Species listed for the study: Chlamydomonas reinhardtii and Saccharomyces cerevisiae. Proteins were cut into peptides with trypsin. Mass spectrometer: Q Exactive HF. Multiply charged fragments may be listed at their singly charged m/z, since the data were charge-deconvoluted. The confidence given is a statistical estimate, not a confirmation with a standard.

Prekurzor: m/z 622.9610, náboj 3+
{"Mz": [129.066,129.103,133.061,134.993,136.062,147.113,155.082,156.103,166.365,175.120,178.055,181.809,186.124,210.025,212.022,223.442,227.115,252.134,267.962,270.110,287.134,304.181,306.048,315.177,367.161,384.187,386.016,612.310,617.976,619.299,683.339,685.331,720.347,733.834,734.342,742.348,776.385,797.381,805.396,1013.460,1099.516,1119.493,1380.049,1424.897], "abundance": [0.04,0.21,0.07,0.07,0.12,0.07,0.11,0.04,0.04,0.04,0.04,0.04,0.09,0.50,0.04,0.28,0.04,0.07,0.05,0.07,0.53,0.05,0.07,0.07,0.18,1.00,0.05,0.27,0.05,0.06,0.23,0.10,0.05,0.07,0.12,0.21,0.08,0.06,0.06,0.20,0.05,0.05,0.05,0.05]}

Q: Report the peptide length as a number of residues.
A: Length: 18 residues.

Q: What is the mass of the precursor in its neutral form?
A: It comes to 1865.861 Da, via (m/z − 1.00728) × 3.

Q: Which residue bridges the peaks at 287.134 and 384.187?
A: The gap equals 97.053 and corresponds to proline (P), which has a residue mass of 97.053.

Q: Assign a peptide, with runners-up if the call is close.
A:
1. ASRPAEANTDKNNNPPGN: near certain, 99%

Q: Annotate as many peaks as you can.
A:
* 133.06 = y1
* 287.13 = y3
* 384.19 = y4
* 315.18 = b3
* 612.31 = b6
* 683.34 = b7
* 797.38 = b8
* 1013.46 = b10
* 685.33 = b13^2
* 742.35 = b14^2
* 270.11 = y3-NH3
* 367.16 = y4-NH3
* 619.30 = b12-H2O^2
* 733.83 = b14-NH3^2
* 155.08 = internal PG
* 252.13 = internal PPG
* 734.34 = b14-NH3^2 M+1

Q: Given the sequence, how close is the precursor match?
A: The expected m/z is 622.9611, making the error -0.2 ppm.

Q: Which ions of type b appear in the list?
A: b3, b6, b7, b8, b10, b13 and b14.

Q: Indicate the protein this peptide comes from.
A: Nitrosoguanidine resistance protein SNG1 (SNG1, P46950, Saccharomyces cerevisiae), residues 530 to 547.

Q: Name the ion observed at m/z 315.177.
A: m/z 315.177 is b3: the first 3 residues (ASR), charge 1+.